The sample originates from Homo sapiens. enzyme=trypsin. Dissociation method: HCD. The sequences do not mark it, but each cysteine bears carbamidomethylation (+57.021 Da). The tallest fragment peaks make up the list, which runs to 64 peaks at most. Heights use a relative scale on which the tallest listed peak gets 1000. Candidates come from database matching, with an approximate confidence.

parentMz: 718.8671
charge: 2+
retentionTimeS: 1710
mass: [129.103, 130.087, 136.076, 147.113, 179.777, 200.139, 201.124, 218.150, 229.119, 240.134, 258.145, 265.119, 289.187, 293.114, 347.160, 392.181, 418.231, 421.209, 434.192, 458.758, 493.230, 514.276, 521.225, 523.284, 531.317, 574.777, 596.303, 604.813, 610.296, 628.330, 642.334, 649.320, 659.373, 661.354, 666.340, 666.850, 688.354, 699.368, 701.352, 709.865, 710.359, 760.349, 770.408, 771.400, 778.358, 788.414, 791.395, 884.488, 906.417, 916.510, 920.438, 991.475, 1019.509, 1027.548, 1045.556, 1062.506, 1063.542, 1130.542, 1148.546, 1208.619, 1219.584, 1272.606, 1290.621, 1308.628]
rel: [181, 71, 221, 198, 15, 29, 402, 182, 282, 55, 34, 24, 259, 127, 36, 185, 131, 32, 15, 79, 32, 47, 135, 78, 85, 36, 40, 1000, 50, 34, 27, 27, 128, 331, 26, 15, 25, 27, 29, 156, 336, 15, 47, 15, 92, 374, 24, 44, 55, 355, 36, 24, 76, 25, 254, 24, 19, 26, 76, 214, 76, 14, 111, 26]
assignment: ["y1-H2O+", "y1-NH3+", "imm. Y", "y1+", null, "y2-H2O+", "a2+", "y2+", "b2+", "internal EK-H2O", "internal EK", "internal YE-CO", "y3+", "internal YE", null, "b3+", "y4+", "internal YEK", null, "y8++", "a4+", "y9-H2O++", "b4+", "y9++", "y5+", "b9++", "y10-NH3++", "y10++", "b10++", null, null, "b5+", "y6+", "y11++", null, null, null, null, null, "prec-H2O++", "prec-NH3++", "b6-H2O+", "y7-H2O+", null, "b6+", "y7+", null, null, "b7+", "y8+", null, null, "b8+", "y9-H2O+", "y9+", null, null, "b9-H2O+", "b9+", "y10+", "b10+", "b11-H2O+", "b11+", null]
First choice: DIYEKQ(deam)QLEAAK, very high, 99%
Molecular formula: C63H101N15O23; Theoretical neutral mass: 1435.7195 Da; Precursor mass error: +0.1 ppm; Explained intensity: 94%; Observed mass: 1435.720 Da